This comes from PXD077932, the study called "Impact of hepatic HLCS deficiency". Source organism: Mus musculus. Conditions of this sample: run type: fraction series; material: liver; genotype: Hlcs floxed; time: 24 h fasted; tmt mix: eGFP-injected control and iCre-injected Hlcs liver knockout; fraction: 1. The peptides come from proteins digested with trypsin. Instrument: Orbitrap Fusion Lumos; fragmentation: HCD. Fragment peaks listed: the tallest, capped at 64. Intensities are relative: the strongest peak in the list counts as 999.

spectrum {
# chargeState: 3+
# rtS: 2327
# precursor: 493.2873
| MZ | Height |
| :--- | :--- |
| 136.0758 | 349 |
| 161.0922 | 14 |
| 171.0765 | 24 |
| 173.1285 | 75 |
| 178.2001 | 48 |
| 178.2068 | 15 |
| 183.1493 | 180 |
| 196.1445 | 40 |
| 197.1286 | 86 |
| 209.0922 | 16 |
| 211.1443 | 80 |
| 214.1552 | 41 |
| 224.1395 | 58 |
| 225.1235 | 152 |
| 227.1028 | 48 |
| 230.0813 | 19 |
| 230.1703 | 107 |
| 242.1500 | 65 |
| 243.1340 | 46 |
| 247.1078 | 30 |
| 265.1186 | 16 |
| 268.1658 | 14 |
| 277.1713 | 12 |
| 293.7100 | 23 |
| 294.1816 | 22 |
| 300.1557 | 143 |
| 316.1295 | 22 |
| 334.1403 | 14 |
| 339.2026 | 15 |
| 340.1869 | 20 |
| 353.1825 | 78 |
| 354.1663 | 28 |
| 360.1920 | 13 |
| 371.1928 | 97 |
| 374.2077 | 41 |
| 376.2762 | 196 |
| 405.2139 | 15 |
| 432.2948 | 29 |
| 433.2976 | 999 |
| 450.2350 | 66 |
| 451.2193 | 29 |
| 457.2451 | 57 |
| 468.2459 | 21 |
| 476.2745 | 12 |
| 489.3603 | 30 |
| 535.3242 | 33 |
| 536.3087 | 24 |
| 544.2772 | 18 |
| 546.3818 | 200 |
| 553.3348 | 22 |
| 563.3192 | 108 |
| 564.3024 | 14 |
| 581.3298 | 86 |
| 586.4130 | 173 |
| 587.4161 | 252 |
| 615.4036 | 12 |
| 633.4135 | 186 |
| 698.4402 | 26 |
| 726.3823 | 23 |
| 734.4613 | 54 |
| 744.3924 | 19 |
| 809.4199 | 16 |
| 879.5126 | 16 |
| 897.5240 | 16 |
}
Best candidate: QLEPIYTSLGK[TMT6plex] (99%)
Molecular formula: C65[13C]4H113N14[15N]O20
Monoisotopic mass: 1476.8391 Da
Share of listed intensity explained: 73%
Bonds covered: 9 of 10
Source protein: Protein disulfide-isomerase A4 (Pdia4, P08003)
Location: 553-563
Residues whose order the peaks leave open: Q1-L2
Matched peaks: {"imm Y": 136.08, "int(PI-CO)": 183.15, "int(EP-H2O)": 209.09, "int(PI)": 211.14, "a2": 214.16, "b2-H2O": 224.14, "b2-NH3": 225.12, "int(EP)": 227.10, "tag ion": 230.17, "b2": 242.15, "int(LE)": 243.13, "int(YT-H2O)": 247.11, "int(YT)": 265.12, "int(LEP)": 340.19, "b3-H2O": 353.18, "b3-NH3": 354.17, "b3": 371.19, "int(PIY)": 374.21, "y1": 376.28, "y2": 433.30, "b4-H2O": 450.24, "b4-NH3": 451.22, "b4": 468.25, "y3": 546.38, "a5": 553.33, "b5-H2O": 563.32, "b5-NH3": 564.30, "b5": 581.33, "y4-H2O": 615.40, "y4": 633.41, "b6-H2O": 726.38, "y5": 734.46, "b6": 744.39, "y6-H2O": 879.51, "y6": 897.52}